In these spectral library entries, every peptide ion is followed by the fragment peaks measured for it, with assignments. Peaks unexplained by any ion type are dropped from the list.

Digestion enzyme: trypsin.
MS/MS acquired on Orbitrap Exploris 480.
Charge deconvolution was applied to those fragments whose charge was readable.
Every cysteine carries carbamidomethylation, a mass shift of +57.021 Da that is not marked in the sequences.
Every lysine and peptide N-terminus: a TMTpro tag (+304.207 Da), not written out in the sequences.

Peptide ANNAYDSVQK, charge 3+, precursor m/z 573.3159
136.075=100 Imm-Y
281.678=6 y2-NH3(2+)
305.214=45 cleaved tag
376.251=14 b1
451.319=90 y1
490.294=27 b2
562.351=35 y2-NH3
579.377=72 y2
604.336=90 b3
647.377=13 a4
675.373=79 b4
838.433=5 b5
953.462=10 b6
1022.486=12 b7-H2O
Estimated probability: 0.99